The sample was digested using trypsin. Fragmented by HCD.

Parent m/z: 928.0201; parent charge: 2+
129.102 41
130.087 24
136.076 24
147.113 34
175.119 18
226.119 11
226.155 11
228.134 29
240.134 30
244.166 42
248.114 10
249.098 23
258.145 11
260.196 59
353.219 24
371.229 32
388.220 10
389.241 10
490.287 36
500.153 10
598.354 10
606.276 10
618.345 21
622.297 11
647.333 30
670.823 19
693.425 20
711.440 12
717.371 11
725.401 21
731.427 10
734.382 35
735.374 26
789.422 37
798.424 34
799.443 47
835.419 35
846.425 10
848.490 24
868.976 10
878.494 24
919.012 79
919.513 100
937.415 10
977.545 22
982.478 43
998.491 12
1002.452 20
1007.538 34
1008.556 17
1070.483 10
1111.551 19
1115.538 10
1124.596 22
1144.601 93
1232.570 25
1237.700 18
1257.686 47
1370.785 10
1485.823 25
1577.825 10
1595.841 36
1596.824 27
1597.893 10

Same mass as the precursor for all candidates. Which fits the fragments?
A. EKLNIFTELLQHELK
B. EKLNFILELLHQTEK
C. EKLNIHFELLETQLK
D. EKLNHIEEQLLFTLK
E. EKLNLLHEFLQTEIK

E, peptide EKLNLLHEFLQTEIK. Matched b and y ions: 12 for A, 6 for B, 16 for C, 9 for D and 23 for E.

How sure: 99%
Peak annotations: 147.113 is y1, 260.196 is y2, 389.241 is y3, 490.287 is y4, 618.345 is y5, 731.427 is y6, 878.494 is y7, 1007.538 is y8, 1144.601 is y9, 1257.686 is y10, 1370.785 is y11, 1597.893 is y13, 799.443 is y13²⁺, 258.145 is b2, 371.229 is b3, 598.354 is b5, 711.440 is b6, 848.490 is b7, 977.545 is b8, 1124.596 is b9, 1237.700 is b10, 1595.841 is b13, 798.424 is b13²⁺, 129.102 is y1-H2O, 130.087 is y1-NH3, 240.134 is b2-H2O, 353.219 is b3-H2O, 693.425 is b6-H2O, 725.401 is b12-NH3²⁺, 1577.825 is b13-H2O, 789.422 is b13-H2O²⁺, 919.012 is prec-H2O²⁺, 919.513 is prec-NH3²⁺, 228.134 is internal-LN